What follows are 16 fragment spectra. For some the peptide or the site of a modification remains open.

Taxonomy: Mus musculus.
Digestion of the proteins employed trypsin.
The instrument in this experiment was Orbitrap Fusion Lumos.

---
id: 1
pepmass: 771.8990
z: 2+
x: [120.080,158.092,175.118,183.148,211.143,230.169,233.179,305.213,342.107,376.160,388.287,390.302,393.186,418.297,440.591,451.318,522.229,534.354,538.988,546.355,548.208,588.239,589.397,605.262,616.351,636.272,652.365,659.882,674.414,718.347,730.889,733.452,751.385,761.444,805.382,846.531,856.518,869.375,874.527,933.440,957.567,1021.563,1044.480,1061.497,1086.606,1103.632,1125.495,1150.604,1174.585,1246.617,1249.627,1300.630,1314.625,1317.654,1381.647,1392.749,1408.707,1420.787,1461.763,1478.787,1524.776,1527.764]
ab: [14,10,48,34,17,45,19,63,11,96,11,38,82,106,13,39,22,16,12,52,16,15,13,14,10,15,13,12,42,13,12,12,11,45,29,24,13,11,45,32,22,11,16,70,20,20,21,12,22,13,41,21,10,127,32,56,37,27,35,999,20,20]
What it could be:
#1 [TMTpro]-LQQSLM[Oxidation]EW[Dioxidation]R | 0.90
Fragment ions:
* 158.092 = y1-NH3
* 175.118 = y1
* 305.213 = whole tag
* 376.160 = y2-NH3
* 390.302 = a1
* 393.186 = y2
* 418.297 = b1
* 522.229 = y3
* 546.355 = b2
* 605.262 = y4-CH4SO
* 674.414 = b3
* 718.347 = y5-CH4SO
* 733.452 = a4
* 761.444 = b4
* 805.382 = y6-CH4SO
* 846.531 = a5
* 856.518 = b5-H2O
* 869.375 = y6
* 874.527 = b5
* 933.440 = y7-CH4SO
* 957.567 = b6-CH4SO
* 1021.563 = b6
* 1061.497 = y8-CH4SO
* 1086.606 = b7-CH4SO
* 1125.495 = y8
* 1150.604 = b7

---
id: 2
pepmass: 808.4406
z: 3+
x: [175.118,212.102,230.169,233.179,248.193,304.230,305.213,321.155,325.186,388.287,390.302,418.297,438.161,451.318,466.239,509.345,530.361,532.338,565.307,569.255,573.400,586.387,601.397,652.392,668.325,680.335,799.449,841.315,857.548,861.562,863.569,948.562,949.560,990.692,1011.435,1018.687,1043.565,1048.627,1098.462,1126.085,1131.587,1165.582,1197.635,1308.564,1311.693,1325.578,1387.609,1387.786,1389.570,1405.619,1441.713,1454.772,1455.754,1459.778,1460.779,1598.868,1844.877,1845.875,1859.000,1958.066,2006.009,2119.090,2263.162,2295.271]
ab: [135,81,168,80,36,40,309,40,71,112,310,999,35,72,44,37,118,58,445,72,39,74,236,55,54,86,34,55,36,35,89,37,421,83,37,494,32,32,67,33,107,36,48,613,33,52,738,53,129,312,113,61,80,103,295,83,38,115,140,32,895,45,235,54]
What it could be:
#1 [TMTpro]-LPAK[TMTpro]PE[Dehydrated]VSSDEDVQYR | 0.85
#2 another sequence or form | 0.15
Fragment ions:
* 175.118 = y1
* 305.213 = whole tag
* 321.155 = y2-NH3
* 390.302 = a1
* 418.297 = b1
* 466.239 = y3
* 530.361 = K[TMTpro]P internal
* 565.307 = y4
* 586.387 = b3
* 601.397 = PAK[TMTpro] internal
* 680.335 = y5
* 799.449 = b10-NH3++
* 990.692 = a4
* 1011.435 = y8
* 1018.687 = b4
* 1043.565 = b14++
* 1098.462 = y9
* 1308.564 = y11
* 1387.609 = y12-H2O
* 1405.619 = y12
* 1859.000 = b12
* 1958.066 = b13
* 2006.009 = y15

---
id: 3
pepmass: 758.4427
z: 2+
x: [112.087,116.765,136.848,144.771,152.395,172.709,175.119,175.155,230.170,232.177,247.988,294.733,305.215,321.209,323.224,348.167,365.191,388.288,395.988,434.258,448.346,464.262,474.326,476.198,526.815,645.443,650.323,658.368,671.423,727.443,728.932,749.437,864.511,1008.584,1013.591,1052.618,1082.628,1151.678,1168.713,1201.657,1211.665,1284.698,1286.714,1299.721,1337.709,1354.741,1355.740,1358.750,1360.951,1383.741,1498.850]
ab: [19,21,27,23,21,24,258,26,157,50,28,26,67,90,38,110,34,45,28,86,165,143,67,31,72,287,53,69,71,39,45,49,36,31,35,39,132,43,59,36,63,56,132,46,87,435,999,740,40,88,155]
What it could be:
#1 [TMTpro]-EK[TMTpro]GEVW[Trp->Kynurenin]R | 0.90
Fragment ions:
* 112.087 = Imm-R-NH3
* 175.119 = y1
* 305.215 = whole tag
* 348.167 = y2-NH3
* 365.191 = y2
* 434.258 = b1
* 464.262 = y3
* 526.815 = b4++
* 650.323 = y5
* 749.437 = precursor-H2O++
* 1052.618 = b4
* 1082.628 = y6
* 1151.678 = b5

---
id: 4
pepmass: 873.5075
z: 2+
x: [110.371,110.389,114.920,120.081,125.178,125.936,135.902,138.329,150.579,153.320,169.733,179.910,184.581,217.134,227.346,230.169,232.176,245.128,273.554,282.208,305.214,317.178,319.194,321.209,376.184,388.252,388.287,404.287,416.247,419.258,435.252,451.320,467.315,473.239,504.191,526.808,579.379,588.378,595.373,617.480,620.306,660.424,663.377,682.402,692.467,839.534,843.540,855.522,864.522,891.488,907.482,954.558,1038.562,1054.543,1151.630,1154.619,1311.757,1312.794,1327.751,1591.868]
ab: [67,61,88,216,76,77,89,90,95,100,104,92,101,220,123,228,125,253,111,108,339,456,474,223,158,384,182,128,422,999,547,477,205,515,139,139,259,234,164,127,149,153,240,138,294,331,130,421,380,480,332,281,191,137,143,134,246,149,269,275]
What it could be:
#1 [TMTpro]-NP[Oxidation]FLDFLQK[TMTpro] | 0.25
#2 another sequence or form | 0.75
Fragment ions:
* 120.081 = Imm-F
* 305.214 = whole tag
* 419.258 = b1
* 451.320 = y1
* 579.379 = y2
* 692.467 = y3
* 839.534 = y4
* 907.482 = b5
* 954.558 = y5
* 1054.543 = b6
* 1327.751 = y8

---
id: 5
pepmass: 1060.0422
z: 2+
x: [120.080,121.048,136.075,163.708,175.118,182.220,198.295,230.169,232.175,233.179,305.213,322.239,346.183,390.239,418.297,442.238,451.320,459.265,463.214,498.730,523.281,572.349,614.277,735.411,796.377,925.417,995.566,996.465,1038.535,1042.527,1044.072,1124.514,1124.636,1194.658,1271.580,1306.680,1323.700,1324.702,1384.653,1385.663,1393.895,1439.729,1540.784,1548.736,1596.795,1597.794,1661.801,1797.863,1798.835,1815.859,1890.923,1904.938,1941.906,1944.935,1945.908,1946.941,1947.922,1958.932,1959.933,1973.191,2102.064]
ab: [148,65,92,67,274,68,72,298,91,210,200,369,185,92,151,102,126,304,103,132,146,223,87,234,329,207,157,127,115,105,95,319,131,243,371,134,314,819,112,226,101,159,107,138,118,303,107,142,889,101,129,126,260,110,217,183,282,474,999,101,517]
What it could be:
#1 [TMTpro]-W[Dioxidation]GTDEAQFIYILGNR | 0.90
Fragment ions:
* 120.080 = Imm-F
* 136.075 = Imm-Y
* 175.118 = y1
* 305.213 = whole tag
* 346.183 = y3
* 390.239 = IYI internal
* 442.238 = y4-NH3
* 459.265 = y4
* 523.281 = b1
* 572.349 = y5
* 735.411 = y6
* 796.377 = b4
* 925.417 = b5
* 995.566 = y8
* 1124.514 = b7
* 1194.658 = y10
* 1271.580 = b8
* 1306.680 = y11-NH3
* 1323.700 = y11
* 1384.653 = b9
* 1596.795 = y14

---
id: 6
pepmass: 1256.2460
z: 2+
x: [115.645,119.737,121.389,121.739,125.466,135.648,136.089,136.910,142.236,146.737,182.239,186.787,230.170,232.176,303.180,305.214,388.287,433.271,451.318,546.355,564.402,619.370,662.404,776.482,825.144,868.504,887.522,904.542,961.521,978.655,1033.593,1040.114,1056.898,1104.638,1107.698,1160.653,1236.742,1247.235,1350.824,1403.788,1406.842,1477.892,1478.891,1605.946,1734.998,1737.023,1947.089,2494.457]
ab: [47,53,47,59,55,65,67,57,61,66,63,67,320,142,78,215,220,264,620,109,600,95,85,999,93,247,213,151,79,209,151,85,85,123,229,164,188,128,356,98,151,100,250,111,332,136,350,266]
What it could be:
#1 [TMTpro]-QLK[TMTpro]EELGAQQPDLK[TMTpro] as its M+2 isotope | 0.99
Fragment ions:
* 305.214 = whole tag
* 433.271 = b1
* 451.318 = y1
* 546.355 = b2
* 564.402 = y2
* 662.404 = y3-NH3
* 776.482 = y4
* 904.542 = y5
* 978.655 = b3
* 1107.698 = b4
* 1160.653 = y8
* 1236.742 = b5
* 1406.842 = b7
* 1477.892 = b8
* 1478.891 = b8 isotope
* 1605.946 = b9
* 1947.089 = y12-NH3

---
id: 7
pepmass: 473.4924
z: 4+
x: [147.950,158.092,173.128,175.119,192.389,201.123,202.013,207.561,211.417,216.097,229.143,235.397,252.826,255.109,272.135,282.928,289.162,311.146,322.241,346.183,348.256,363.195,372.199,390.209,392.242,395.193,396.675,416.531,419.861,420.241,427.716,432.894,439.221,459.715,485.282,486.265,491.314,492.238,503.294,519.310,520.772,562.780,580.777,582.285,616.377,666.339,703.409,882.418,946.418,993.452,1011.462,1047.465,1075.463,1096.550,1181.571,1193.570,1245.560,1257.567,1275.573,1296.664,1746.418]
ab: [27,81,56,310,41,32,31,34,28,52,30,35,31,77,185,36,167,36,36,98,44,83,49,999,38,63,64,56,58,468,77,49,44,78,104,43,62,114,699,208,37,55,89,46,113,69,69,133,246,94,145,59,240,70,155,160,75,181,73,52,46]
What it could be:
#1 [TMTpro]-DVM[Oxidation]LEELSLLTNR, carrying a calcium ion in place of two protons (+37.947 Da) at an undetermined site | 0.90
Fragment ions:
* 158.092 = y1-NH3
* 173.128 = LS-CO internal
* 175.119 = y1
* 201.123 = LS internal
* 216.097 = TN internal
* 272.135 = y2-NH3
* 289.162 = y2
* 372.199 = y3-H2O
* 390.209 = y3
* 392.242 = a1
* 420.241 = b1
* 485.282 = y4-H2O
* 486.265 = y4-NH3
* 491.314 = a2
* 503.294 = y4
* 519.310 = b2
* 616.377 = y5
* 666.339 = b3
* 703.409 = y6
* 882.418 = b5-CH4SO
* 946.418 = b5
* 1011.462 = b6-CH4SO
* 1047.465 = a6
* 1075.463 = b6
* 1257.567 = b8-H2O
* 1275.573 = b8

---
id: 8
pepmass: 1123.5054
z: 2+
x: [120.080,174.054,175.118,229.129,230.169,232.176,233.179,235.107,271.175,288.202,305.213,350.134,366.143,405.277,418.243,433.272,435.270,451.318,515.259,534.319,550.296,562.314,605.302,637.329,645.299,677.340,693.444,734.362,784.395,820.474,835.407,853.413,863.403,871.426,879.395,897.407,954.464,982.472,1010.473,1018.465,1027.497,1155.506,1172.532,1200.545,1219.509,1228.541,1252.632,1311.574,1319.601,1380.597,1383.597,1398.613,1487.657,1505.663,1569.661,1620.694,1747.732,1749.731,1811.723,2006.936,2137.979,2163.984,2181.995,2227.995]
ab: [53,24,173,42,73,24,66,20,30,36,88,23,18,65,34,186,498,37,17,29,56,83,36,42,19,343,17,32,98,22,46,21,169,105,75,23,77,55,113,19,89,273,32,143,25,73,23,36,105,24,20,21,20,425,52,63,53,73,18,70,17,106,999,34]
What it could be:
#1 [TMTpro]-QEDGEFW[Dioxidation]M[Oxidation]SFSDFLR | 0.90
Fragment ions:
* 120.080 = Imm-F
* 175.118 = y1
* 235.107 = SF internal
* 271.175 = y2-NH3
* 288.202 = y2
* 305.213 = whole tag
* 350.134 = FSD internal
* 366.143 = FW[Dioxidation] internal
* 405.277 = a1
* 418.243 = y3-NH3
* 433.272 = b1
* 435.270 = y3
* 534.319 = a2
* 550.296 = y4
* 562.314 = b2
* 637.329 = y5
* 677.340 = b3
* 734.362 = b4
* 784.395 = y6
* 835.407 = a5
* 853.413 = y7-H2O
* 863.403 = b5
* 871.426 = y7
* 954.464 = y8-CH4SO
* 982.472 = a6
* 1010.473 = b6
* 1018.465 = y8
* 1172.532 = y9-CH4SO
* 1200.545 = a7
* 1219.509 = y9-NH3
* 1228.541 = b7
* 1311.574 = b8-CH4SO
* 1319.601 = y10-CH4SO
* 1383.597 = y10
* 1398.613 = b9-CH4SO
* 1505.663 = y12-CH4SO
* 1569.661 = y12
* 1620.694 = y13-CH4SO
* 1747.732 = b12-CH4SO
* 1749.731 = y14-CH4SO
* 1811.723 = b12

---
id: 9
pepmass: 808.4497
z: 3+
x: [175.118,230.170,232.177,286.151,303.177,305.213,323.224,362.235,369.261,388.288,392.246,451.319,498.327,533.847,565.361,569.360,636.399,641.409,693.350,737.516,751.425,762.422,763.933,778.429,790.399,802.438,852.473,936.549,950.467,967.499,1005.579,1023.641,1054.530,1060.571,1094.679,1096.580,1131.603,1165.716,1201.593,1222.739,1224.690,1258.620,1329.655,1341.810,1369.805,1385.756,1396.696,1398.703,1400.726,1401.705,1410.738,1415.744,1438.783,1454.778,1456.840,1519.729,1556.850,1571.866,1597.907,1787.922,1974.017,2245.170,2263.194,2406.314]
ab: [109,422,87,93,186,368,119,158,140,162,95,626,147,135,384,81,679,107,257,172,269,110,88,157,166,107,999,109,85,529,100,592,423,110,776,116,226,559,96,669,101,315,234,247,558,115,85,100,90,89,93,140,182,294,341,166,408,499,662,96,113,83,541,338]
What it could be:
#1 [TMTpro]-K[TMTpro]TGQAAGFSDTDANK[TMTpro] | 0.75
#2 another sequence or form | 0.25
Fragment ions:
* 305.213 = whole tag
* 369.261 = b1++
* 451.319 = y1
* 565.361 = y2
* 636.399 = y3
* 737.516 = b1
* 751.425 = y4
* 802.438 = precursor-H2O+++
* 852.473 = y5
* 950.467 = y6-NH3
* 967.499 = y6
* 1023.641 = b4
* 1054.530 = y7
* 1094.679 = b5
* 1165.716 = b6
* 1201.593 = y8
* 1222.739 = b7
* 1258.620 = y9
* 1329.655 = y10
* 1341.810 = a8
* 1369.805 = b8
* 1456.840 = b9
* 1571.866 = b10

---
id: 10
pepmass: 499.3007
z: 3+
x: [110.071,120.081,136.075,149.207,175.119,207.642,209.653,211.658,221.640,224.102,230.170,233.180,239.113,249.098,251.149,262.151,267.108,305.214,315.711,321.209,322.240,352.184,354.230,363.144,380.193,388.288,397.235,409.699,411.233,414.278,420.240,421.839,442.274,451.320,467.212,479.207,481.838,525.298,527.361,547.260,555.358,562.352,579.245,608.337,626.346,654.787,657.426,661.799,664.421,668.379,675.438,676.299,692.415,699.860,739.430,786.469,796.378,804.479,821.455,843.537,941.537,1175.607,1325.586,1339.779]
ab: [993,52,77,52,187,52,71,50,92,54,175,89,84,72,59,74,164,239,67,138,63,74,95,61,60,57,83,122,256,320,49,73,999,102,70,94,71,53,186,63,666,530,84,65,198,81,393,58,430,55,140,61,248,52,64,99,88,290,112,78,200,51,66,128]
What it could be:
#1 [TMTpro]-HIHELE[Dehydrated]K[TMTpro] | 0.90
Fragment ions:
* 110.071 = Imm-H
* 221.640 = b1++
* 239.113 = HE-CO internal
* 249.098 = HE-H2O internal
* 251.149 = IH internal
* 267.108 = HE internal
* 305.214 = whole tag
* 380.193 = IHE internal
* 411.233 = b4++
* 414.278 = a1
* 442.274 = b1
* 451.320 = y1
* 527.361 = a2
* 555.358 = b2
* 562.352 = y2
* 657.426 = y3-H2O
* 664.421 = a3
* 675.438 = y3
* 692.415 = b3
* 786.469 = y4-H2O
* 804.479 = y4
* 821.455 = b4
* 941.537 = y5

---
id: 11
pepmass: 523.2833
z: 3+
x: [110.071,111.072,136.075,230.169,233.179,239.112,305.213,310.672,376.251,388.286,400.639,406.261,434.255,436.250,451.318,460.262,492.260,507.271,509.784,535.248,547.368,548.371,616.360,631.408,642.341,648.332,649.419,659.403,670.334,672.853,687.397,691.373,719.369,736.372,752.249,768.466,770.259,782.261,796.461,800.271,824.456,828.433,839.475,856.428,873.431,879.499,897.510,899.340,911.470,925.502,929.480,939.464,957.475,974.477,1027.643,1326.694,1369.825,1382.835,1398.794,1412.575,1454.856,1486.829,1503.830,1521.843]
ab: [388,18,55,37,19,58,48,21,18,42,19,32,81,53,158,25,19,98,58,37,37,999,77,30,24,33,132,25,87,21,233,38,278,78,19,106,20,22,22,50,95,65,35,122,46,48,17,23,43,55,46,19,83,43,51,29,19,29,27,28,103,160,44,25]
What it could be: no peptide assigned

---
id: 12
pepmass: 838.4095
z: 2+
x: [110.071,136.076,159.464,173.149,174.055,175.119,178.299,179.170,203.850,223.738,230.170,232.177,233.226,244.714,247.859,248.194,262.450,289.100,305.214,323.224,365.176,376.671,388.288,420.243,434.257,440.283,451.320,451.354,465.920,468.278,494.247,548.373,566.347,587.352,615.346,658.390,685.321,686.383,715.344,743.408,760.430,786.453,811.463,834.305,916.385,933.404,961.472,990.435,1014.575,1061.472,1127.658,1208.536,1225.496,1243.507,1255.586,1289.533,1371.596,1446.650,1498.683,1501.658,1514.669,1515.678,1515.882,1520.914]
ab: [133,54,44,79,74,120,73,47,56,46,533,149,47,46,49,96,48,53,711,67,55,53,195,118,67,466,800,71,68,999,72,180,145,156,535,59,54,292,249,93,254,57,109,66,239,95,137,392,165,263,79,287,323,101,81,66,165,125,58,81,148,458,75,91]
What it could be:
#1 [+304.2071]-YFAGW[+31.9898]C[+45.9877]DK[+304.2071] | 0.40
#2 another sequence or form | 0.60
Fragment ions:
* 136.076 = Imm-Y
* 305.214 = whole tag
* 440.283 = a1
* 451.320 = y1
* 468.278 = b1
* 566.347 = y2
* 587.352 = a2
* 615.346 = b2
* 658.390 = a3
* 686.383 = b3
* 715.344 = y3
* 743.408 = b4
* 916.385 = y4-NH3
* 933.404 = y4
* 961.472 = b5
* 990.435 = y5
* 1061.472 = y6
* 1208.536 = y7
* 1225.496 = b7

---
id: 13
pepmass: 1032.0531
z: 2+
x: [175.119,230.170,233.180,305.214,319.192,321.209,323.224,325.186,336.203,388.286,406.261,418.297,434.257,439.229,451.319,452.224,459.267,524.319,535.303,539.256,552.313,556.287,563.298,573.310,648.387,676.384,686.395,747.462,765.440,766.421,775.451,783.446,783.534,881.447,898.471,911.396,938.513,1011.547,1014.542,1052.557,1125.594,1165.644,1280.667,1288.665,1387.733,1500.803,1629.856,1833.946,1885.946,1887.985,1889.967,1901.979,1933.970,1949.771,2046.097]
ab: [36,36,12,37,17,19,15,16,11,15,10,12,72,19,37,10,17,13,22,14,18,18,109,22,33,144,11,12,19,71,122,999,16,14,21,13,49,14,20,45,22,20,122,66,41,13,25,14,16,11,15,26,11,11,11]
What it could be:
#1 [TMTpro]-EELVYNLDPLNNLGR | 0.90
Fragment ions:
* 175.119 = y1
* 305.214 = whole tag
* 325.186 = PLN internal
* 406.261 = a1
* 434.257 = b1
* 439.229 = PLNN internal
* 459.267 = y4
* 535.303 = a2
* 552.313 = PLNNL internal
* 556.287 = y5-NH3
* 563.298 = b2
* 573.310 = y5
* 648.387 = a3
* 676.384 = b3
* 686.395 = y6
* 766.421 = y7-NH3
* 775.451 = b4
* 783.446 = y7
* 881.447 = y8-NH3
* 898.471 = y8
* 938.513 = b5
* 1052.557 = b6
* 1125.594 = y10
* 1165.644 = b7
* 1280.667 = b8
* 1288.665 = y11
* 1387.733 = y12
* 1500.803 = y13
* 1629.856 = y14

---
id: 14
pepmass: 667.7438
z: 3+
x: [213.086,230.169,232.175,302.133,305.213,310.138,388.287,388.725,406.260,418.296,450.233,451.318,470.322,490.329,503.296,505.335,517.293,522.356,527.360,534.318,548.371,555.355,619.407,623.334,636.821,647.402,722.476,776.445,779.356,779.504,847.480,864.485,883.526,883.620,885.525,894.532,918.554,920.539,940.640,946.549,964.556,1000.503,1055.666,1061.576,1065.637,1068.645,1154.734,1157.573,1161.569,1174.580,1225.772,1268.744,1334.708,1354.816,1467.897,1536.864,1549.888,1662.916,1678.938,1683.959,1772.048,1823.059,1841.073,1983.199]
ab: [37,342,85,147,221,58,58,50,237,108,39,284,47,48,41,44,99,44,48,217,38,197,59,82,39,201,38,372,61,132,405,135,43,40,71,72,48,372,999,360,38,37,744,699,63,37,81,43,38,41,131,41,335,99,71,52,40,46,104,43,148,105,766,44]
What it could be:
#1 [TMTpro]-TQLEAVN[Deamidated]GK[TMTpro]K[TMTpro] | 0.99
Fragment ions:
* 305.213 = whole tag
* 406.260 = b1
* 451.318 = y1
* 490.329 = GK[TMTpro] internal
* 517.293 = b2-NH3
* 534.318 = b2
* 619.407 = a3
* 647.402 = b3
* 776.445 = b4
* 847.480 = b5
* 883.620 = y2
* 918.554 = a6
* 940.640 = y3
* 946.549 = b6
* 1055.666 = y4
* 1061.576 = b7
* 1154.734 = y5
* 1225.772 = y6
* 1354.816 = y7
* 1467.897 = y8

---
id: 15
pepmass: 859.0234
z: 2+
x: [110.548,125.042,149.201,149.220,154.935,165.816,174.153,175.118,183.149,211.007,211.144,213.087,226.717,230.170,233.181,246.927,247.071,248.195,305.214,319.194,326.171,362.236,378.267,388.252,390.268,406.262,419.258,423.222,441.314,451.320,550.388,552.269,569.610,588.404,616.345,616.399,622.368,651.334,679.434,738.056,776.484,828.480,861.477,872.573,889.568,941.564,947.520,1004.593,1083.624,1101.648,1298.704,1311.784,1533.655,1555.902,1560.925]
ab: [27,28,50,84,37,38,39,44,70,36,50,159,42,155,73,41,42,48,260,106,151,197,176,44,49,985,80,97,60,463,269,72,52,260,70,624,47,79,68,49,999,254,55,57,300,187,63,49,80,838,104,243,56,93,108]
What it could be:
#1 [TMTpro]-TPIPDLPEVK[TMTpro] | 0.99
Fragment ions:
* 183.149 = PI-CO internal
* 211.144 = PI internal
* 213.087 = PD internal
* 305.214 = whole tag
* 326.171 = IPD internal
* 378.267 = a1
* 406.262 = b1
* 423.222 = PIPD internal
* 451.320 = y1
* 550.388 = y2
* 552.269 = PDLPE internal
* 588.404 = a3
* 616.399 = b3
* 651.334 = PDLPEV internal
* 679.434 = y3
* 776.484 = y4
* 828.480 = b5
* 889.568 = y5
* 941.564 = b6
* 1004.593 = y6
* 1101.648 = y7
* 1311.784 = y9

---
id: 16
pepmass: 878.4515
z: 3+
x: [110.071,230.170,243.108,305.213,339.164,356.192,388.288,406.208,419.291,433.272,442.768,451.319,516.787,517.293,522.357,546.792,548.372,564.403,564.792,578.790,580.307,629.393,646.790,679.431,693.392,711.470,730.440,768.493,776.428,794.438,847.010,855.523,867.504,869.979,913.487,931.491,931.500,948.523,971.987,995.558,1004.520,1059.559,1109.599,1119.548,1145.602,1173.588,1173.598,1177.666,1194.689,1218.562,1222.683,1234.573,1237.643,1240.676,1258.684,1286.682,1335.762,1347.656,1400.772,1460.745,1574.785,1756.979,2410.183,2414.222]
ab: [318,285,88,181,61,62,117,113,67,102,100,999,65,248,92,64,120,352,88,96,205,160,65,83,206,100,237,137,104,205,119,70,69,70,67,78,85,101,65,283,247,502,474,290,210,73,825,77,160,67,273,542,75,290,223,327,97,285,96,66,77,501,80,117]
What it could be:
#1 [+304.2071]-GAM[+15.9949]ITHQNIIN[+0.9840]DC[+45.9877]SGFIK[+304.2071] | 0.90
Fragment ions:
* 110.071 = Imm-H
* 243.108 = QN internal
* 305.213 = whole tag
* 356.192 = QNI internal
* 433.272 = b2
* 451.319 = y1
* 564.403 = y2
* 578.790 = b8-NH3++
* 580.307 = b3
* 629.393 = b4-CH4SO
* 693.392 = b4
* 711.470 = y3
* 730.440 = b5-CH4SO
* 768.493 = y4
* 776.428 = b5-H2O
* 794.438 = b5
* 855.523 = y5
* 867.504 = b6-CH4SO
* 913.487 = b6-H2O
* 931.500 = b6
* 995.558 = b7-CH4SO
* 1004.520 = y6
* 1059.559 = b7
* 1109.599 = b8-CH4SO
* 1119.548 = y7
* 1145.602 = a8
* 1173.598 = b8
* 1222.683 = b9-CH4SO
* 1234.573 = y8
* 1258.684 = a9
* 1286.682 = b9
* 1335.762 = b10-CH4SO
* 1347.656 = y9
* 1460.745 = y10
* 1574.785 = y11